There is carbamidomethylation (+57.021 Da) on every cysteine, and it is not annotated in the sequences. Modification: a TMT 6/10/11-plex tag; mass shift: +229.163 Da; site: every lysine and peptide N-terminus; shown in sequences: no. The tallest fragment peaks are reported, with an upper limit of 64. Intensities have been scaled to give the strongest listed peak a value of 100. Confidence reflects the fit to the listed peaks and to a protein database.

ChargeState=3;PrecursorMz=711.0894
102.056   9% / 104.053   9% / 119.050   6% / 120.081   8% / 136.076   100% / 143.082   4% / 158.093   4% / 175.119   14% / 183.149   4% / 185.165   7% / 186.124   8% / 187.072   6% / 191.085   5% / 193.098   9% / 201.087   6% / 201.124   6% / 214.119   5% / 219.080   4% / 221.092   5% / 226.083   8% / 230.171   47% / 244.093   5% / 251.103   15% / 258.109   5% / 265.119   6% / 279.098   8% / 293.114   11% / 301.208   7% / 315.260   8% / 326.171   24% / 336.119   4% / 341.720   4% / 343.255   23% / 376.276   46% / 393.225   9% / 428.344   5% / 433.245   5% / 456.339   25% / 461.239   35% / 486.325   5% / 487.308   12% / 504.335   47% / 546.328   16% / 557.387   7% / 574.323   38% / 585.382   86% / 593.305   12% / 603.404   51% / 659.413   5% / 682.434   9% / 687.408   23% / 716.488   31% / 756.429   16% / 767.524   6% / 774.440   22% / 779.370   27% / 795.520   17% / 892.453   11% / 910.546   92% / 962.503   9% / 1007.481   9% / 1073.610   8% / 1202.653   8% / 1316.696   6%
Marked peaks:
y1	376.276
y2	504.335
y3	603.404
y4	716.488
b1	343.255
b2	456.339
b3	585.382
b4	682.434
b5	795.520
b6	910.546
b7	1073.610
b8	1202.653
b9	1316.696
y2-H2O	486.325
y2-NH3	487.308
a1	315.260
a2	428.344
a3	557.387
a5	767.524
int(NV-CO)	186.124
int(NV)	214.119
int(EN-H2O)	226.083
int(EN)	244.093
int(DY-CO)	251.103
int(YE-CO)	265.119
int(DY)	279.098
int(YE)	293.114
int(PLD)	326.171
immonium E	102.056
immonium Y	136.076
tag ion	230.171
Candidates, best first: {"LIEPLDYENVIVQK": 0.99}
Chemical formula: C93[13C]8H165N19[15N]2O28
Calculated mass: 2130.2342 Da
Mass error: +5.7 ppm
Intensity explained: 68%
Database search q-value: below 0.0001
Protein match: Dedicator of cytokinesis protein 9 (Dock9, Q8BIK4)
Location: 59-72
Taxon: Mus musculus
Precursor neutral mass: 2130.246 Da
Likely co-fragmented peptide: ACLISMGYDLGEAEFAR (3+, m/z 711.35): y1 175.119, y3 393.225, b2 461.239, b3 574.323, y5 593.305, b4 687.408, b5 774.440, y7 779.370, y8 892.453, b7 962.503, y9 1007.481

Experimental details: Species of origin: Mus musculus. Conditions of this sample: material: skeletal muscle. The proteins had been digested by trypsin. Analysis was carried out on Q Exactive HF.